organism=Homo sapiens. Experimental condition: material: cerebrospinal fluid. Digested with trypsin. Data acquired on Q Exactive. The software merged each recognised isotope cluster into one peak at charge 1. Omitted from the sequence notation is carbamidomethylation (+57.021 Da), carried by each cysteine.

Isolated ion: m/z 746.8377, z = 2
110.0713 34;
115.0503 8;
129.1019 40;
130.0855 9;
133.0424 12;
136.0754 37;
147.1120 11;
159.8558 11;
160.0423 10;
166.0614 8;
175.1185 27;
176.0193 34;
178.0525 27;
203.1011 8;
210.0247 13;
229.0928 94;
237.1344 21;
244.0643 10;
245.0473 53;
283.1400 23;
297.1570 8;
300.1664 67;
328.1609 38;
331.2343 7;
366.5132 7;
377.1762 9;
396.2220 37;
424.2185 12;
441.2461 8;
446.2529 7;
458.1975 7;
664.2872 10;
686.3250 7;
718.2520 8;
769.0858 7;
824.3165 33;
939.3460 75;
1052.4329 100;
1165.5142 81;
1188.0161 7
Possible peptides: {"GGNVLLDCSAESDR": "99%"}
Mods: only the fixed ones; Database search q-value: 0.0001; Species: Homo sapiens; Neutral mass: 1491.661 Da; Order not shown by the fragments: S9-E11, S12-D13
Fragment assignments:
y1 +R	175.1185
y3 +SD	377.1762
y6 +SAE	664.2872
y7 +C	824.3165
y8 +D	939.3460
y9 +L	1052.4329
y10 +L	1165.5142
b2 +GG	115.0503
b3 +N	229.0928
b4 +V	328.1609
b5 +L	441.2461
b5-NH3	424.2185
a4	300.1664
Imm-C(cam)	133.0424